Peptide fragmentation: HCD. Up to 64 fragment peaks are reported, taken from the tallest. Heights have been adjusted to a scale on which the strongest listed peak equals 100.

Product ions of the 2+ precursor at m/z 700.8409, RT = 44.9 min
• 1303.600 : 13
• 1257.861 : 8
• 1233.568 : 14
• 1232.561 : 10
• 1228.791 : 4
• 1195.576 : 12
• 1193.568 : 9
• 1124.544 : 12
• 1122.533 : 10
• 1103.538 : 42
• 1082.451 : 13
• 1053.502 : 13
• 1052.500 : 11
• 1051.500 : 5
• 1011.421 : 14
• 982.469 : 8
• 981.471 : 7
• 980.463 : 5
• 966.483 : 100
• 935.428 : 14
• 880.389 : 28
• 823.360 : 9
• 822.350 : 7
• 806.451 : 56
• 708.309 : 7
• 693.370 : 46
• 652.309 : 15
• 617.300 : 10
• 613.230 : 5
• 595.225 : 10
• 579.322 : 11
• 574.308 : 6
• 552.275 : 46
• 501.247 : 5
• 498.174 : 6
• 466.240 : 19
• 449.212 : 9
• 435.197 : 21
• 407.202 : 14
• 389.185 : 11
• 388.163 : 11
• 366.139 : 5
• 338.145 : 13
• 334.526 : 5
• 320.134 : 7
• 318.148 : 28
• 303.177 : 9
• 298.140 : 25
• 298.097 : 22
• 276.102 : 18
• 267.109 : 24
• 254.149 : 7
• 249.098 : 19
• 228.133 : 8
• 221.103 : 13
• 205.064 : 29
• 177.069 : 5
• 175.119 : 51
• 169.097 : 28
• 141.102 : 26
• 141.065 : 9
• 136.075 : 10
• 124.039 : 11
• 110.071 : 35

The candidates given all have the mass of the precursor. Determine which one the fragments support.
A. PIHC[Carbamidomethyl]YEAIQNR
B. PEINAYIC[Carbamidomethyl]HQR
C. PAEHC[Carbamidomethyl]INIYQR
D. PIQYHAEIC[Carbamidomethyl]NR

C

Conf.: very strong, 99%
Marked peaks: y1 = 175.119, y2 = 303.177, y3 = 466.240, y4 = 579.322, y5 = 693.370, y6 = 806.451, y7 = 966.483, y8 = 1103.538, y8²⁺ = 552.275, y9 = 1232.561, y10 = 1303.600, y10²⁺ = 652.309, b2 = 169.097, b3 = 298.140, b4 = 435.197, b5 = 595.225, b6 = 708.309, b7 = 822.350, b8 = 935.428, y3-NH3 = 449.212, a2 = 141.102, a4 = 407.202, internal IN = 228.133, internal EH-H2O = 249.098, internal EH = 267.109, internal HC[Carbamidomethyl] = 298.097, internal AEH-H2O = 320.134, internal AEH = 338.145, internal C[Carbamidomethyl]IN = 388.163, internal AEHC[Carbamidomethyl] = 498.174, internal C[Carbamidomethyl]INI = 501.247, Imm-H = 110.071, Imm-Y = 136.075, y9 13C = 1233.568